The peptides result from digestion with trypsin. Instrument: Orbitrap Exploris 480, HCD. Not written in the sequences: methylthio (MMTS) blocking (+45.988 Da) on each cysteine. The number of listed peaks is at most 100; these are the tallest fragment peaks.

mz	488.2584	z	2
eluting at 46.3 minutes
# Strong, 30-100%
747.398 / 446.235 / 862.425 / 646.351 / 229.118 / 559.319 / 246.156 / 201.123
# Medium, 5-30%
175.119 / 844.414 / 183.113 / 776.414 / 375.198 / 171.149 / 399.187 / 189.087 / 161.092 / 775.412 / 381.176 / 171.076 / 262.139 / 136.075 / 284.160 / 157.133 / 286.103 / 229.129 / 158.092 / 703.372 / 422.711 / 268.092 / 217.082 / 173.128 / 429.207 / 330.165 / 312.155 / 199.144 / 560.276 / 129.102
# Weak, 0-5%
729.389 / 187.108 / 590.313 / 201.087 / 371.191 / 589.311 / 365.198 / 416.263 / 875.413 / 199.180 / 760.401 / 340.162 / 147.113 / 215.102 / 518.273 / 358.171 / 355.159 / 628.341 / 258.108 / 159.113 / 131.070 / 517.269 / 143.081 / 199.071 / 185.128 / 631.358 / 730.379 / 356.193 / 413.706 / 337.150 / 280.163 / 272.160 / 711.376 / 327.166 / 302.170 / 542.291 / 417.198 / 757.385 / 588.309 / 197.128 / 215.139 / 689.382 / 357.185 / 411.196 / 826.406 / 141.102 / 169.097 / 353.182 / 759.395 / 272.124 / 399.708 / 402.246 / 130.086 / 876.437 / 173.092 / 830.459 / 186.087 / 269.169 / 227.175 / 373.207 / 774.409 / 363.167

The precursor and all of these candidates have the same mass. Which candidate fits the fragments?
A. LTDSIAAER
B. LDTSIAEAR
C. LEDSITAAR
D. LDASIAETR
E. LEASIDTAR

B fits best. Matched b and y fragment ions: 10 for A, 12 for B, 3 for C, 4 for D and 3 for E.

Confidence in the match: secure
Annotation: 747.398 [y7], 446.235 [y4], 862.425 [y8], 646.351 [y6], 229.118 [b2], 559.319 [y5], 246.156 [y2], 201.123 [a2], 175.119 [y1], 844.414 [y8-H2O], 375.198 [y3], 399.187 [b4-H2O], 189.087 [int TS], 161.092 [int TS-CO], 171.076 [int TS-H2O], 157.133 [int IA-CO], 229.129 [y2-NH3], 158.092 [y1-NH3], 422.711 [y8-H2O++], 217.082 [int DT], 429.207 [y4-NH3], 330.165 [b3], 312.155 [b3-H2O], 729.389 [y7-H2O], 201.087 [int AE], 365.198 [y7-H2O++], 358.171 [y3-NH3], 628.341 [y6-H2O], 199.071 [int DT-H2O], 185.128 [int IA], 730.379 [y7-NH3], 280.163 [y5++], 272.160 [int SIA], 302.170 [a3], 542.291 [y5-NH3], 417.198 [b4], 357.185 [y3-H2O], 272.124 [int AEA], 173.092 [int AE-CO], 373.207 [int TSIA]